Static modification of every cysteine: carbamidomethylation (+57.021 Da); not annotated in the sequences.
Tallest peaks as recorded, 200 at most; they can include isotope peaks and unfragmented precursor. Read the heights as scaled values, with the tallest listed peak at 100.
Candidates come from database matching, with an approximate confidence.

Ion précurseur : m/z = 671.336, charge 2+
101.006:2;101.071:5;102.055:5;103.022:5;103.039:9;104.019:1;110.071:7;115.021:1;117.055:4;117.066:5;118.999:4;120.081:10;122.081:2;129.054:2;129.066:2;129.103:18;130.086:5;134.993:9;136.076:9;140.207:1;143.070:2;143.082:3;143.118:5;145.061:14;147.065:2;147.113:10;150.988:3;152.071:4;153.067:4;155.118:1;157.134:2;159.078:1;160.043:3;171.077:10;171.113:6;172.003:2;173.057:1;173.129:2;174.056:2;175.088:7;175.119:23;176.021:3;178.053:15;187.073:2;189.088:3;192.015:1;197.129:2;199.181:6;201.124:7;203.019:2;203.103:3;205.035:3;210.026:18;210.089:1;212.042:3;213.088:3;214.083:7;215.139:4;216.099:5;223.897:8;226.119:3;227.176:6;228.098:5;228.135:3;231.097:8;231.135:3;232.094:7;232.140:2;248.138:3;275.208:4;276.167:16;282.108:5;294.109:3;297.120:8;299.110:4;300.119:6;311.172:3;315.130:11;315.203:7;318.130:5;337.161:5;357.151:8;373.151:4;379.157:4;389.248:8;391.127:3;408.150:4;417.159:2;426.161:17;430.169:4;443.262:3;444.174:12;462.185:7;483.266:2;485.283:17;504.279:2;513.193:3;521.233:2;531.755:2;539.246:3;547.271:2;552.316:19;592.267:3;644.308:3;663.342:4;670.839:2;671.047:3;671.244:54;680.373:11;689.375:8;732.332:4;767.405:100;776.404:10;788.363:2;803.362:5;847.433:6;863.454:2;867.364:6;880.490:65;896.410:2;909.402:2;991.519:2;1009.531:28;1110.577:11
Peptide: SGSTEISQYITR (confidence 99%)
Molecular formula: C56H92N16O22; Calculated mass: 1340.6572 Da; Bonds covered: 10 of 11; Precursor neutral mass: 1340.657 Da; Residues whose order the peaks leave open: S1-G2
Identified fragments: y6 = 767.405, y7 = 880.490, y8 = 1009.531, y1 = 175.119, y4 = 552.316, y2 = 276.167, b2 = 145.061, b5-H2O = 444.174, y9 = 1110.577, y5 = 680.373, b4-H2O = 315.130, internal ST-H2O = 171.077, Imm-Y = 136.076, y3 = 389.248, internal TE = 231.097, b3-H2O = 214.083, b3 = 232.094, internal IS = 201.124, b5 = 462.185, internal STE-H2O = 300.119, Imm-E = 102.055, a2 = 117.066, internal SQ = 216.099, Imm-Q = 101.071, internal STE = 318.130, internal IT = 215.139, y5-NH3 = 663.342, internal TE-H2O = 213.088, internal ST = 189.088, internal TE-CO = 203.103, y8-H2O = 991.519, internal IS-CO = 173.129, internal IT-H2O = 197.129

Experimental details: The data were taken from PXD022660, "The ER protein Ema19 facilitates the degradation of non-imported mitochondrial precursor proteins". Species listed for the study: Chlamydomonas reinhardtii and Saccharomyces cerevisiae. The study asks how the ER membrane protein Ema19 affects the fate of mitochondrial precursor proteins that fail to be imported in yeast. Conditions of this sample: material: cell lysate; medium: full medium with 2% glucose; extract: GFP-Trap co-immunoprecipitation, on-bead tryptic digest. Proteins were cut into peptides with trypsin. Mass spectrometer used: Q Exactive HF. Processing: isotope clusters collapsed and converted to charge 1; other peaks left as measured.